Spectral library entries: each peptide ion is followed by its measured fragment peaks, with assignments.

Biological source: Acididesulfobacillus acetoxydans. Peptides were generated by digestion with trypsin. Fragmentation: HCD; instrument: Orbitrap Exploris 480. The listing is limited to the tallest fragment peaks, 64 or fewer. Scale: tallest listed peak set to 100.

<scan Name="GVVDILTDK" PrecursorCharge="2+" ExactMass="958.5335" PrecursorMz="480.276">
<mz_array>120.082 129.093 129.103 130.087 136.077 147.114 157.098 157.134 171.151 179.268 185.129 187.109 201.125 211.146 215.103 227.177 229.120 256.169 262.140 270.678 328.187 328.230 342.202 345.179 363.189 363.242 371.195 385.211 402.232 410.240 441.274 443.254 458.262 476.274 542.319 543.316 589.359 606.335 686.377 687.361 704.227 704.385 752.372 776.440 785.448 803.315 803.455 803.647</mz_array>
<intensity_array>2 2 100 3 2 6 32 3 1 1 1 4 3 3 8 2 5 3 10 1 8 1 3 2 24 2 2 1 3 1 2 2 3 21 2 2 28 1 2 2 3 60 1 3 4 1 63 2</intensity_array>
<label>"" "" "a2" "y1-NH3" "" "y1" "b2" "" "" "" "" "internal-VD-CO" "internal-DI-CO" "" "internal-VD" "internal-IL" "internal-DI" "b3" "y2" "" "internal-VDI" "" "internal-DIL" "y3-H2O" "y3" "" "b4" "" "y7++" "" "internal-VDIL" "y8-NH3++" "y4-H2O" "y4" "" "" "y5" "" "y6-H2O" "y6-NH3" "" "y6" "" "" "y7-H2O" "" "y7" ""</label>
</scan>
Estimated confidence: 0.99

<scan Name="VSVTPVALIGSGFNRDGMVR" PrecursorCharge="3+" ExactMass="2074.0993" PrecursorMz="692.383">
<mz_array>104.053 110.072 120.082 125.009 129.103 136.076 157.136 169.135 173.130 175.120 187.109 197.129 199.182 201.125 268.167 311.169 364.602 378.544 378.713 462.253 479.810 563.640 598.284 616.389 629.328 654.828 674.356 682.850 683.351 687.027 687.352 711.370 742.360 746.890 796.434 796.932 836.460 837.442 841.765 844.953 873.454 895.481 945.017 949.541 957.499 988.523 1021.518 1031.567 2098.301</mz_array>
<intensity_array>8 15 10 7 36 23 10 16 15 21 14 10 7 16 15 7 6 6 10 14 8 10 6 8 8 15 7 8 15 9 8 12 7 31 12 16 11 13 8 100 11 29 8 9 12 20 8 9 7</intensity_array>
<label>"imm M" "" "imm F" "" "" "" "" "internal-PV-CO" "internal-VT-CO" "y1" "b2" "internal-PV" "" "internal-VT" "b3-H2O" "" "" "" "" "y4" "" "" "y11++" "" "" "y12++" "" "" "" "" "" "y13++" "" "y14++" "y15++" "y15++ isotope" "" "" "" "y16++" "" "y17++" "y18++" "" "" "y19++" "" "" ""</label>
</scan>
Estimated confidence: 0.90

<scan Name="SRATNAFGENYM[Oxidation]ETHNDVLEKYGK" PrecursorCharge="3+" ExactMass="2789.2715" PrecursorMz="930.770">
<mz_array>101.088 103.422 103.460 103.496 110.072 129.103 136.077 186.126 204.136 240.136 318.001 367.199 495.296 601.310 601.816 606.279 624.340 652.345 737.417 748.388 823.143 841.733 849.389 857.395 861.081 863.086 863.392 888.071 888.409 888.730 898.100 903.431 909.436 910.428 919.097 920.399 924.761 925.100 925.745 934.438 945.909 946.887 977.904 995.943 1027.443 1048.506 1053.003 1065.568 1083.990 1116.510 1117.026 1141.628 1142.149 1148.523 1149.008 1157.540 1180.535 1181.056 1183.543 1202.620 1212.552 1253.078 1285.561 2516.444</mz_array>
<intensity_array>8 11 18 11 8 30 13 6 25 7 6 38 21 12 12 6 12 10 12 13 7 6 7 8 10 6 20 9 21 10 6 21 100 31 11 16 26 71 26 11 13 6 24 7 13 13 7 15 14 10 9 9 11 26 27 8 10 12 6 10 19 6 7 7</intensity_array>
<label>"" "" "" "" "imm H" "y1-H2O" "imm Y" "y2-H2O" "y2" "" "" "y3" "y4" "b6" "y10++" "b11++" "y5" "y11++" "y6" "b7" "" "" "" "" "" "" "y14-NH3++" "" "" "" "" "" "prec-CH4SO+++" "" "" "b16++" "prec-H2O+++" "prec-NH3+++" "" "b9" "" "" "b17++" "" "b18++" "b10" "" "y9" "b19++" "" "" "" "" "b20++" "" "" "" "" "" "y10" "b21++" "" "b22-NH3++" ""</label>
</scan>
Estimated confidence: 0.99